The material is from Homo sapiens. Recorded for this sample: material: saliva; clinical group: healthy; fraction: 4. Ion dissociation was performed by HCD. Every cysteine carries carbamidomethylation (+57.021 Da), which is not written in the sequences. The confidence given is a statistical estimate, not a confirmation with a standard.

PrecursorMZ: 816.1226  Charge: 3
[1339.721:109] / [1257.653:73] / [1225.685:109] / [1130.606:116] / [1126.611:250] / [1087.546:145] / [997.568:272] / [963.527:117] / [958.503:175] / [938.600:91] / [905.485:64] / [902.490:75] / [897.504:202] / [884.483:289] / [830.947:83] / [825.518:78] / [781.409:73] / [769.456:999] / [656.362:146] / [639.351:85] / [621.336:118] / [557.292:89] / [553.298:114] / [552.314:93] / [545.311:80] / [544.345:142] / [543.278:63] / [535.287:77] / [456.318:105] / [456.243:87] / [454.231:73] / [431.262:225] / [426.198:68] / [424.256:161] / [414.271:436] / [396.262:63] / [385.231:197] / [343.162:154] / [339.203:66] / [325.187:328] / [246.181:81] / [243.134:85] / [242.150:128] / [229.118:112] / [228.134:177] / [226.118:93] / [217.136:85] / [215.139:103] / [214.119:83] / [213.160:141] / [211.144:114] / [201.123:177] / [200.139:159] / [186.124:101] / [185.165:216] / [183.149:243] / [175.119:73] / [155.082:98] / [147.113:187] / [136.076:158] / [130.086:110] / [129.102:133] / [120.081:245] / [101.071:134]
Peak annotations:
  101.071 Q immonium
  129.102 y1-H2O
  130.086 y1-NH3
  147.113 y1
  183.149 internal-PL-CO
  185.165 a2
  186.124 internal-NV-CO
  200.139 internal-LN-CO
  201.123 internal-SL
  211.144 internal-PL
  213.160 b2
  214.119 internal-NV
  215.139 internal-EI-CO
  226.118 internal-QP
  228.134 internal-LN
  229.118 internal-VE
  242.150 internal-LQ
  243.134 internal-EI
  246.181 y2
  325.187 internal-PLN
  339.203 internal-LQP
  343.162 internal-VN(deam)Q
  385.231 y7++
  424.256 internal-PLNV
  431.262 y4
  454.231 internal-IDPQ
  456.243 b4
  543.278 b5
  544.345 y5
  553.298 internal-PLNVE
  656.362 b6
  830.947 y15-NH3++
  884.483 y8
  897.504 b8
  997.568 y9
  1126.611 y10
  1225.685 y11
  1339.721 y12
Top candidate: IVN(deam)QSLLQPLNVEIDPQIGQVK
Confidence: 55%
Other candidates: IVNQ(deam)SLLQPLNVEIDPQIGQVK (prob. 45%)
Source protein: Keratin, type II cytoskeletal 2 oral (KRT76, Q01546); Protein positions: 159-180; Precursor neutral mass: 2445.346 Da